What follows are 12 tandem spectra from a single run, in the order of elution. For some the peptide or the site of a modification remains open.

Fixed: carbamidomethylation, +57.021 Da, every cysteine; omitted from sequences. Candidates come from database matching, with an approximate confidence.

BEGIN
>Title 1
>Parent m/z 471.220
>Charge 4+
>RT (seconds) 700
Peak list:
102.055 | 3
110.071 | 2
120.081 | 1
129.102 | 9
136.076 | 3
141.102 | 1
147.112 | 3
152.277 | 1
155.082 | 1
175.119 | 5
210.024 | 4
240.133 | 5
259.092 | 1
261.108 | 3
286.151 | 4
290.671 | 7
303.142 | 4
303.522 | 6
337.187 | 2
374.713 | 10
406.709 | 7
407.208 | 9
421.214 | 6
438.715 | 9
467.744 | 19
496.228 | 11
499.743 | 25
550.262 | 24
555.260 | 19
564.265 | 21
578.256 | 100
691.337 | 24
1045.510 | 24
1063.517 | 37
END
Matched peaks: y1 +R = 175.119; y7 2+ = 438.715; y8 2+ +D = 496.228; b4 = 578.256; b5 +I = 691.337; b2-NH3 = 303.142; a3 = 421.214; a4 = 550.262; Imm-E = 102.055; Imm-Y = 136.076
Peptide matches:
- YREEIEADM(ox)M(ox)PGRPR: 90%
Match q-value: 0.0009; From protein: Ribosome-binding factor A (CHLRE_02g145000v5, A0A2K3E3V8)

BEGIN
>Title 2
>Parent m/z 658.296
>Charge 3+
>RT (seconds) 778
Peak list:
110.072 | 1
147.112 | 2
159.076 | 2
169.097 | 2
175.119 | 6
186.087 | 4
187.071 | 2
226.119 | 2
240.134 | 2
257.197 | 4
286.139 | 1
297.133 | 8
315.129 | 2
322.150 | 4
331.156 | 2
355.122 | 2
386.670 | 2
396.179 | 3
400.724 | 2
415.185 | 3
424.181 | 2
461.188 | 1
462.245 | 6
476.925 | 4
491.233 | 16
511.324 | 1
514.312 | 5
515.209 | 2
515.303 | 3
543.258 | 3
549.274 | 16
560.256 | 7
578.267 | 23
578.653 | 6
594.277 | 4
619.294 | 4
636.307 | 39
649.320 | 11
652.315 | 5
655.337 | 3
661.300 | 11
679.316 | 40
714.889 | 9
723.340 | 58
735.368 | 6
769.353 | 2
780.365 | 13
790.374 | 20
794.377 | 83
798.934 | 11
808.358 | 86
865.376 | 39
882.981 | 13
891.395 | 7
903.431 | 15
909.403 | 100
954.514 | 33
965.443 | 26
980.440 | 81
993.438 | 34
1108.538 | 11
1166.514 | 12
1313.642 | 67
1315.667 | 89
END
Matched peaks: y1 +R = 175.119; y3 +WT = 462.245; y4 +S = 549.274; y5 +S = 636.307; y6 +S = 723.340; y7 +A = 794.377; y8 +D = 909.403; y9 +A = 980.440; b4 = 491.233; b5 +S = 578.267; b6 +T = 679.316; b7 +E = 808.358; b8 +G = 865.376; b9 +Q = 993.438; y8-H2O = 891.395; b5-H2O = 560.256; b6-H2O = 661.300; b6-H2O 2+ = 331.156; a7 = 780.365; a9 = 965.443; internal AS = 159.076; internal GQ = 186.087; internal EG = 187.071; internal EGQ = 315.129
Peptide matches:
- RGNYSTEGQADASSSWTR: 99%
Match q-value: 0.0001; From protein: HTH La-type RNA-binding domain-containing protein (CHLRE_10g441200v5, A0A2K3DAI3)

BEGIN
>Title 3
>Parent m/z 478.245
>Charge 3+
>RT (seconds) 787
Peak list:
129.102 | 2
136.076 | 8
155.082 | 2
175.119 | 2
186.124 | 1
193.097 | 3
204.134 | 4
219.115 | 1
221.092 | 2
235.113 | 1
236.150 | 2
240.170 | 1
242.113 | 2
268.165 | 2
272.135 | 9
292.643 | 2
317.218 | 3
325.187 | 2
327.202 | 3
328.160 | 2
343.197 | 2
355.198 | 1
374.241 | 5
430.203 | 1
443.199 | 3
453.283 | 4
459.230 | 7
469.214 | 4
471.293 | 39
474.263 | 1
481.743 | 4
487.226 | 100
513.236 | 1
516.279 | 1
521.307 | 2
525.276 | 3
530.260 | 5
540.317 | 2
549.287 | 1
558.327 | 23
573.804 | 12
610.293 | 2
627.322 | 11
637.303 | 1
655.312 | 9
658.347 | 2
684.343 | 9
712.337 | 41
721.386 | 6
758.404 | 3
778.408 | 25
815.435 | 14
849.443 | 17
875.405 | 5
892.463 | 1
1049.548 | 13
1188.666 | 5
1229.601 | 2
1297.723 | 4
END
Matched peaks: y2 +GK = 204.134; y11 = 1049.548; y11 2+ = 525.276; y12 2+ +P = 573.804; b14 = 1229.601; y1-H2O = 129.102; y2-H2O = 186.124
Peptide matches:
- TGAGPADLAPPHSGGK: 60%

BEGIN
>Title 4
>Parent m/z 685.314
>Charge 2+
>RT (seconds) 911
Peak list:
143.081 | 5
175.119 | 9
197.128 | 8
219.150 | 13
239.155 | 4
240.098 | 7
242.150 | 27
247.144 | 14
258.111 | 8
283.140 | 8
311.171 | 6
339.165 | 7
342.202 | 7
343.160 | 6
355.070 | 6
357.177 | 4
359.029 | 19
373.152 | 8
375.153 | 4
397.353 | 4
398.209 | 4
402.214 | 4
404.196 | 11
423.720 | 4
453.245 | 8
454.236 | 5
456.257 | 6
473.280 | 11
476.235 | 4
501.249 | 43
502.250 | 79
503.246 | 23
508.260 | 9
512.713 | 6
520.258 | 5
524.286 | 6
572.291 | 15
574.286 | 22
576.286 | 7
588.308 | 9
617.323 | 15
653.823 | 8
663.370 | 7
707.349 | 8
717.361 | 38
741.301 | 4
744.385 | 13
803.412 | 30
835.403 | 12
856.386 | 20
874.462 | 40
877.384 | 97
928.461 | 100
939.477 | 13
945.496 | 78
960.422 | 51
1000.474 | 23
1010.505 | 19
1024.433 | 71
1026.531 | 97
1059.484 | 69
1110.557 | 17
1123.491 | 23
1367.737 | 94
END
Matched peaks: y1 +R = 175.119; y4 +QAV = 473.280; y5 +D = 588.308; y6 +E = 717.361; y7 +C = 877.384; y8 +M(ox) = 1024.433; y8 2+ = 512.713; y9 +V = 1123.491; b2 +VF = 247.144; y4-NH3 = 456.257; y8-CH4SO = 960.422; y9-CH4SO = 1059.484; a2 = 219.150
Peptide matches:
- VFVM(ox)CEDQAVR: 99%
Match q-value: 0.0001; From protein: glycine--tRNA ligase (CHLRE_10g433000v5, A0A2K3D9Z9)

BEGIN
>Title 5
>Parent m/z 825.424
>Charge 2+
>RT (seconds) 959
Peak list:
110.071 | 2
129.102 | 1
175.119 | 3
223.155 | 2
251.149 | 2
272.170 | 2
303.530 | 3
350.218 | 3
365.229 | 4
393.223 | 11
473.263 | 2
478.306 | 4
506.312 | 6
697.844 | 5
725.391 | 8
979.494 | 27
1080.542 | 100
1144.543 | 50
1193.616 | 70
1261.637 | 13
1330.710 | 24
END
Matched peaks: y1 +R = 175.119; y2 +P = 272.170; y6 = 725.391; y11 = 1144.543; y13 2+ +HI = 697.844; b4 = 393.223; b5 +I = 506.312; y10-CH4SO = 979.494; y11-CH4SO = 1080.542; a2 = 129.102; a4 = 365.229; internal VHI = 350.218; Imm-H = 110.071
Peptide matches:
- GVVHITGGGM(ox)PENIPR: 90%
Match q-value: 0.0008; From protein: Phosphoribosylformylglycinamidine cyclo-ligase (CHLRE_07g318750v5, A8I6R4)

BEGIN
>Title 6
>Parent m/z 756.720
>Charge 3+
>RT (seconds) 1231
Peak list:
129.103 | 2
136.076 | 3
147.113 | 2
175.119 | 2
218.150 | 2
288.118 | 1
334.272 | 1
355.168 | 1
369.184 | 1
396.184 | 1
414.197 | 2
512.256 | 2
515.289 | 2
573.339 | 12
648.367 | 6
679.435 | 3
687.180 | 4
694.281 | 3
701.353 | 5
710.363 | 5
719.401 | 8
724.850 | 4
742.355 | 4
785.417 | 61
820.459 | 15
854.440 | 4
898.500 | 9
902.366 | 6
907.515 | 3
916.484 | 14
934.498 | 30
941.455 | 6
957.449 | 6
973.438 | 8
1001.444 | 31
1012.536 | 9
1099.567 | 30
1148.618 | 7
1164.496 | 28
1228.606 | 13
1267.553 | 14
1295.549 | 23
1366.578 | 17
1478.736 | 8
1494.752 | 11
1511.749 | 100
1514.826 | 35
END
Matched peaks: y1 +R = 175.119; y6 = 648.367; y7 +A = 719.401; y8 +T = 820.459; y9 +N = 934.498; y11 +TL = 1148.618; b6 = 701.353; b10 = 957.449; b14 2+ = 724.850; y9-H2O = 916.484; y10-H2O 2+ = 515.289; y15-H2O = 1478.736; Imm-Y = 136.076
Peptide matches:
- ACNKVQAGGAYTLNTASSVTVR: 90%
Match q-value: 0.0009; From protein: Uncharacterized protein (CHLRE_06g257150v5, A8HY08)

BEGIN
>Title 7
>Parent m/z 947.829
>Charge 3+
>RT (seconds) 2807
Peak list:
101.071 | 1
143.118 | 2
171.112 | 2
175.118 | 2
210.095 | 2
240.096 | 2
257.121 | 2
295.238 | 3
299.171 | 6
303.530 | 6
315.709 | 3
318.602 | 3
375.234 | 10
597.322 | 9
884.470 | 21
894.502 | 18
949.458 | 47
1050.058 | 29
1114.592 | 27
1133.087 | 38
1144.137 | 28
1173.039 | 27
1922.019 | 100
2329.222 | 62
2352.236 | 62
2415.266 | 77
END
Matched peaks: y1 +R = 175.118; y3 +LS = 375.234; y16 2+ = 884.470; y19 2+ +IAM(ox) = 1050.058; y23 = 2415.266; b2 +AV = 171.112; b3 +Q = 299.171; b23 = 2352.236; y18-CH4SO = 1922.019; a2 = 143.118; Imm-Q = 101.071
Peptide matches:
- AVQQSTGAIAM(ox)GPVM(ox)QGLLRPVNDLSR: 90%
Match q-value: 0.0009; From protein: Phosphate acetyltransferase (CHLRE_09g396650v5, A8IZZ9)

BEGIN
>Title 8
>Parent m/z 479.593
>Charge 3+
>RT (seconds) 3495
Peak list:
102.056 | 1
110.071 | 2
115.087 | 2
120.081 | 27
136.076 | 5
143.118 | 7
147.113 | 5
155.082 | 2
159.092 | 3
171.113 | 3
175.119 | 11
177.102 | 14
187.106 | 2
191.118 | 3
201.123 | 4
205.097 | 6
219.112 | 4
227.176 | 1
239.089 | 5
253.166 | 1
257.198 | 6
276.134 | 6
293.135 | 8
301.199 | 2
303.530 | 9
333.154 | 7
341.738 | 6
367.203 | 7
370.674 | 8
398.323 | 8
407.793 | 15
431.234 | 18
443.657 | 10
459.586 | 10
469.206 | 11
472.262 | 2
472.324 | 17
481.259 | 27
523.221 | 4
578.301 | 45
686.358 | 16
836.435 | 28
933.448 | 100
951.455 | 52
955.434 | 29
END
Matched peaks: y1 +R = 175.119; y3 +QQ = 431.234; y4 +F = 578.301; b2 +FQ = 276.134; b3 +G = 333.154; Imm-F = 120.081
Peptide matches:
- FQGVVSQLFQQR: 90%
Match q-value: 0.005; From protein: ATP-dependent Clp protease proteolytic subunit (CHLRE_12g486100v5, A8IL21)

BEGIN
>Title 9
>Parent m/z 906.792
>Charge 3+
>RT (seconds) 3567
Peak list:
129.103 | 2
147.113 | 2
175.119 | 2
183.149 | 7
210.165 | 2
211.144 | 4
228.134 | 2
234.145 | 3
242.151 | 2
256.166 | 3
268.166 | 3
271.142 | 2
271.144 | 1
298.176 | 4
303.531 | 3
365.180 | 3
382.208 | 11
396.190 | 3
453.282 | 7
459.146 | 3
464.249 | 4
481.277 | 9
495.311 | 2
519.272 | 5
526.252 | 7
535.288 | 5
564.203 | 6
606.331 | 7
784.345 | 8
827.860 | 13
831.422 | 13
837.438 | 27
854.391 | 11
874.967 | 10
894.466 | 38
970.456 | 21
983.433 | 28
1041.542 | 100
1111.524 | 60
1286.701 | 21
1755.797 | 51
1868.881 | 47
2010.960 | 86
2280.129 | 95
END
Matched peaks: y1 +K = 147.113; y2 +S = 234.145; y4 +YE = 526.252; y7 +AQE = 854.391; y8 +E = 983.433; y9 +K = 1111.524; y16 = 1755.797; y17 +L = 1868.881; y18 2+ +A = 970.456; y19 +A = 2010.960; b3 +AGV = 228.134; y1-H2O = 129.103; internal PL-CO = 183.149; internal PL = 211.144; internal VAA = 242.151; internal AAL = 256.166; internal PLG = 268.166; internal GNV = 271.142; internal PLGN = 382.208; internal PLGNV = 481.277
Peptide matches:
- AGVPLGNVAALTGSDNAVKEAQEYESK: 90%
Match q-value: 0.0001; From protein: Glucosamine/galactosamine-6-phosphate isomerase domain-containing protein (CHLRE_08g370650v5, A0A2K3DH97)

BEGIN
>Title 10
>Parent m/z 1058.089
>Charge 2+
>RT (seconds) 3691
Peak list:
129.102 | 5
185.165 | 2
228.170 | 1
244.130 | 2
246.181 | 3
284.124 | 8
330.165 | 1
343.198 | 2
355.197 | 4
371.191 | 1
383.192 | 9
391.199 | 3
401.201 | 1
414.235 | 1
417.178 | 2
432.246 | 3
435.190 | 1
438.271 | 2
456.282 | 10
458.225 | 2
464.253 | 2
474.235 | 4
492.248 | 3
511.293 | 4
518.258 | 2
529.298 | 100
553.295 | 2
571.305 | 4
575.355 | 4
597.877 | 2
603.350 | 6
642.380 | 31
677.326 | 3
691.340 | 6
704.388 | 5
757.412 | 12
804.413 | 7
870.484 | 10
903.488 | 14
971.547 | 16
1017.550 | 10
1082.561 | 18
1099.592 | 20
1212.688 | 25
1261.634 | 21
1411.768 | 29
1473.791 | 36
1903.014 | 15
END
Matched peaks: y2 +VK = 246.181; y4 +GE = 432.246; y5 +P = 529.298; y6 +I = 642.380; y7 +D = 757.412; y8 +L = 870.484; y9 +T = 971.547; y10 +Q = 1099.592; y11 +I = 1212.688; y13 +AQ = 1411.768; y17 = 1903.014; b4 = 456.282; b5 +F = 603.350; b6 +T = 704.388; b8 +AQ = 903.488; b13 = 1473.791; y1-H2O = 129.102; y2-H2O = 228.170; y4-H2O = 414.235; y5-H2O = 511.293; y10-NH3 = 1082.561; b4-H2O = 438.271; a2 = 185.165; a5 = 575.355; internal KD = 244.130; internal PGE = 284.124; internal TLD = 330.165; internal VKD = 343.198; internal DIPG = 383.192; internal KDF = 391.199; internal DFTA = 435.190; internal QTLD = 458.225; internal KDFT = 492.248
Peptide matches:
- IVKDFTAQIQTLDIPGEVK: 99%
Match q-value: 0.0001

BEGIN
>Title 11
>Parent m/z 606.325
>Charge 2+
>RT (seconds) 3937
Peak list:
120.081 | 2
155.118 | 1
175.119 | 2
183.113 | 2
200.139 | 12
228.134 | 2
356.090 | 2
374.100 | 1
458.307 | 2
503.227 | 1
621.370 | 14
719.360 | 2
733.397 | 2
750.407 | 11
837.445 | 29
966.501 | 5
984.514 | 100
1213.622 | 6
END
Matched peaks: y1 +R = 175.119; y4 +GLI = 458.307; y5 +Y = 621.370; y6 +E = 750.407; y7 +S = 837.445; y8 +F = 984.514; b2 +NI = 228.134; y8-H2O = 966.501; a2 = 200.139; Imm-F = 120.081
Peptide matches:
- NIFSEYGLIR: 99%
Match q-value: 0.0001; From protein: Adenylosuccinate lyase (CHLRE_13g565450v5, A0A2K3CZ88)

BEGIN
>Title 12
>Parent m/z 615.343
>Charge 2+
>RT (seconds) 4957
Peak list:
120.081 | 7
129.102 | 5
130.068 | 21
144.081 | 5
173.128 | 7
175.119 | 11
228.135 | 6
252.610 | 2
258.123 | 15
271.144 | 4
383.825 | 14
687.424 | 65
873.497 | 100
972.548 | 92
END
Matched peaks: y1 +R = 175.119; y7 = 687.424; y8 +W = 873.497; y9 +V = 972.548; b2 +WA = 258.123
Peptide matches:
- WAVWSAAGLLR: 90%
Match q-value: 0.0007

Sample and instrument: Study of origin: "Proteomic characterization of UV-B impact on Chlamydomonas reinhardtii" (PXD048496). This one is from Chlamydomonas reinhardtii. Conditions of this sample: material: cells, membrane-enriched pellet; treatment: control (UV-B blocked); time: 16 h; medium: High Salt Medium. Digestion enzyme: trypsin. What were the spectra measured on? Q Exactive HF.